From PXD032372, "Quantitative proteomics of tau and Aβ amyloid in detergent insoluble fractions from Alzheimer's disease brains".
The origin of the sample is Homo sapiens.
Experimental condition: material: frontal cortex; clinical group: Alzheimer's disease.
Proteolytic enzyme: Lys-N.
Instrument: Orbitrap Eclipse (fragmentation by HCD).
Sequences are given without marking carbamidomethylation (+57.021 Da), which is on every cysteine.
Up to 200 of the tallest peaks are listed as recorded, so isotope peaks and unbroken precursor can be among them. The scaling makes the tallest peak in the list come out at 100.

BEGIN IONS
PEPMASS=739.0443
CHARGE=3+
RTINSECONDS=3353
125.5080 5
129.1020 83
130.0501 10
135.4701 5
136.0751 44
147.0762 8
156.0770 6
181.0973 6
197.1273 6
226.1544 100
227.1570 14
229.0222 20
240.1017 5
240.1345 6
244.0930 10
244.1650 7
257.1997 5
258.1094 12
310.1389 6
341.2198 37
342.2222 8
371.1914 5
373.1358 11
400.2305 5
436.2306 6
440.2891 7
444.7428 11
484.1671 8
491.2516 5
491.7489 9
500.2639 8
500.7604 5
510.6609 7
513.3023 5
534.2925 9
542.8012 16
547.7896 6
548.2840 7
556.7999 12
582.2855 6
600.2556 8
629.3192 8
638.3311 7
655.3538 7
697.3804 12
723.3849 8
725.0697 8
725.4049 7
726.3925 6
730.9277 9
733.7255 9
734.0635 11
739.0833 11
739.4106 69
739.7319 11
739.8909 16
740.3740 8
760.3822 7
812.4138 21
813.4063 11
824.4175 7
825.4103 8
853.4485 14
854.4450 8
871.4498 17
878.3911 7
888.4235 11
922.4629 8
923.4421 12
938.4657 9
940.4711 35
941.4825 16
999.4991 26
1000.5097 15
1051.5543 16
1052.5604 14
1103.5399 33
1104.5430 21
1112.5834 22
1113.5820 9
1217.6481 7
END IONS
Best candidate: KKNEELEQLYQDQEVPKP
P(correct): 0.99
Chemical formula: C97H155N25O34
Calculated monoisotopic mass: 2214.1168 Da
Mass error: -2.6 ppm
Explained intensity: 62%
Backbone bonds with an ion: 11 of 17
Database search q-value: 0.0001
Source protein: Pyridoxine-5'-phosphate oxidase (PNPO, Q9NVS9)
Organism: Homo sapiens
Precursor neutral mass: 2214.111 Da
Assignments: y(2)-H2O (226.1544); b(2)^2+ (129.1020); imm(Y) (136.0751); y(3) (341.2198); y(8) (940.4711); y(9) (1103.5399); b(8) (999.4991); b(9) (1112.5834); y(9) M+1 (1104.5430); y(7) (812.4138); b(7) (871.4498); y(8) M+1 (941.4825); b(8) M+1 (1000.5097); b(7)-H2O (853.4485); y(2)-H2O M+1 (227.1570); y(6) (697.3804); b(9)^2+ (556.7999); y(8)-NH3 (923.4421); internal EQ (258.1094); internal NEE (373.1358); b(14)^2+ (888.4235); internal NE (244.0930); b(8)-NH3^2+ (491.7489); b(9) M+1 (1113.5820); b(7)-H2O M+1 (854.4450); b(5) (629.3192); y(3) M+1 (342.2222); b(8)^2+ (500.2639); y(8)-H2O (922.4629); b(9)-NH3^2+ (548.2840); y(4) (440.2891); y(2) (244.1650); b(10)^2+ (638.3311); internal VP (197.1273); b(7)^2+ (436.2306); b(9)-H2O^2+ (547.7896); b(8)-H2O^2+ (491.2516); internal LEQ (371.1914); b(2) (257.1997)